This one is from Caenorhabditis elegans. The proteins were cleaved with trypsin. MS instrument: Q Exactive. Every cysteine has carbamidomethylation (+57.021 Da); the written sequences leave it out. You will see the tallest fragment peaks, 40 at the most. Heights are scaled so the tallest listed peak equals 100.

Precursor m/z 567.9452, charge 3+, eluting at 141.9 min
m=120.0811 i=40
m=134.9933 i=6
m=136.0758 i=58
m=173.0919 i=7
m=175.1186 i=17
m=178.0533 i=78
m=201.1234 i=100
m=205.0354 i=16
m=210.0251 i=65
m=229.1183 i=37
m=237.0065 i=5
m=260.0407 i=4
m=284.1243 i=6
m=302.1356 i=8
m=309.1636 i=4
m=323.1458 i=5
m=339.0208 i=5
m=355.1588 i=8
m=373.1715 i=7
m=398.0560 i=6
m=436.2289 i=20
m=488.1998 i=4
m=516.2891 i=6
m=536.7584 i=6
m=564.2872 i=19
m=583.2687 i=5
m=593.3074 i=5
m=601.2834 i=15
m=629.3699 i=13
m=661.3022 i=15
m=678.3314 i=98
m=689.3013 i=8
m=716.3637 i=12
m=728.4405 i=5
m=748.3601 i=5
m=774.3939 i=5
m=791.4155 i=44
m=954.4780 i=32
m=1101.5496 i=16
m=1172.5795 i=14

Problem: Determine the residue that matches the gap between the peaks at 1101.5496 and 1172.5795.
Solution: Spacing 71.0299 -> alanine (A), residue mass 71.0371.

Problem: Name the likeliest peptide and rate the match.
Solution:
1) DLATEAFYINQNFR (99%)

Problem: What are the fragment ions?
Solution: 120.0811 [Imm-F], 136.0758 [Imm-Y], 173.0919 [internal-AT], 175.1186 [y1], 201.1234 [a2], 229.1183 [b2], 284.1243 [internal-ATE-18], 302.1356 [internal-ATE], 373.1715 [internal-ATEA], 436.2289 [y3], 564.2872 [y4], 583.2687 [b6-18], 601.2834 [b6], 661.3022 [y5-17], 678.3314 [y5], 774.3939 [y6-17], 791.4155 [y6], 954.4780 [y7], 1101.5496 [y8], 1172.5795 [y9]

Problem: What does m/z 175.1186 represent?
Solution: The ion y1 gives the peak at m/z 175.1186; it corresponds to the last residue (R), charge 1+.

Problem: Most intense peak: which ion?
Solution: That peak, m/z 201.1234, is a2: the first 2 residues (DL), charge 1+, minus CO.